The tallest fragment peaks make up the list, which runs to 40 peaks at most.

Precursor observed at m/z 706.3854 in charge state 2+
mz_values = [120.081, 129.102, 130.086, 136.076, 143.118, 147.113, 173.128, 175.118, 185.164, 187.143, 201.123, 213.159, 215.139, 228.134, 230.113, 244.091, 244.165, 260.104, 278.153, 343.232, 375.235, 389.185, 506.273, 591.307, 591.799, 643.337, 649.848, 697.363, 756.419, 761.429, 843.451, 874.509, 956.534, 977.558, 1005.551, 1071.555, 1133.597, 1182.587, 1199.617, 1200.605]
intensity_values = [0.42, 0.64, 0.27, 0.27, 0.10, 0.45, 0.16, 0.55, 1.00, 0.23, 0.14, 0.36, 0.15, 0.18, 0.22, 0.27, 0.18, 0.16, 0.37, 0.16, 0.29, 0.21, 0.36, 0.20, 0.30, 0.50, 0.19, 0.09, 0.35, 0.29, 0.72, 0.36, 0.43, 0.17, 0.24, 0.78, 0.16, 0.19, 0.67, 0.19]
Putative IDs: {"IVQDLSLHMSLR": "very strong"}
Modified residues: none | Monoisotopic mass: 1410.7653 Da | Error: -6.4 ppm | Intensity explained: 59% | Bond coverage: 10 of 11 | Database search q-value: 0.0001 | Taxon: Mus musculus | Residues the ladder does not order: S10-L11
Peaks accounted for: {"internal LS-CO": 173.128, "y1": 175.118, "a2": 185.164, "internal LS": 201.123, "b2": 213.159, "internal VQ": 228.134, "internal QD": 244.091, "y3": 375.235, "y4": 506.273, "y10-H2O++": 591.307, "y10-NH3++": 591.799, "y5": 643.337, "y11++": 649.848, "y6": 756.419, "y7": 843.451, "y8": 956.534, "y9": 1071.555, "y10-NH3": 1182.587, "y10": 1199.617}

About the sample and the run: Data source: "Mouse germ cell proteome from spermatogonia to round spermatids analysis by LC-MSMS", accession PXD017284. The biological source of the sample is Mus musculus. Sample conditions: material: male germ cells; fraction: fraction 5. Cleavage enzyme: trypsin. Measured on Q Exactive HF (HCD).